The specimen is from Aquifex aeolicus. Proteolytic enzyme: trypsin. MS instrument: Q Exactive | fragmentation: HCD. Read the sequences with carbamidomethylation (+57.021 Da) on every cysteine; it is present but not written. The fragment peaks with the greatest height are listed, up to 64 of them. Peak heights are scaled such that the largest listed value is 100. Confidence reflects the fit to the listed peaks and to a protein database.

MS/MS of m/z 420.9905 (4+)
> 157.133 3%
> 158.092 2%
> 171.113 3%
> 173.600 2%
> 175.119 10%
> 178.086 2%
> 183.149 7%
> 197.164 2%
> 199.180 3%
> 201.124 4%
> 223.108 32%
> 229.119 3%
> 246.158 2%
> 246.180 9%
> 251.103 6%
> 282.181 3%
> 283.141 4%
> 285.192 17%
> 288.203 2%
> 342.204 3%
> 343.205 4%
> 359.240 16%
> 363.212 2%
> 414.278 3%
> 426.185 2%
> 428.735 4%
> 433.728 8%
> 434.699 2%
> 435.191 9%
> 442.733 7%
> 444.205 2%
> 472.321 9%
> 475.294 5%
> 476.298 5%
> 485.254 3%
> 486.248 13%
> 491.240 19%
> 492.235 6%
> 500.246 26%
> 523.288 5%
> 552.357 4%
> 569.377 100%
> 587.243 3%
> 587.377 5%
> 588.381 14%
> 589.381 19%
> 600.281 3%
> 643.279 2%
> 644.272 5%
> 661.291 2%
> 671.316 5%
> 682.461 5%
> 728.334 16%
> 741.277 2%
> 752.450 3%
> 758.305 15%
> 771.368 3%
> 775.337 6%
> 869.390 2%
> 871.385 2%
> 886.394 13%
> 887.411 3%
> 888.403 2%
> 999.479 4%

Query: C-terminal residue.
Residue: arginine (R).

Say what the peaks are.
y1 (175.12), y2 (288.20), y3 (359.24), y4 (472.32), y5 (569.38), y5^2+ (285.19), y6 (682.46), y14^3+ (523.29), b2 (229.12), b8 (871.39), b9 (999.48), b9^2+ (500.25), y1-NH3 (158.09), b9-H2O^2+ (491.24), a2 (201.12), int. PIA (282.18)

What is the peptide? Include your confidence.
IDGREEGNKLPIAIR, 99%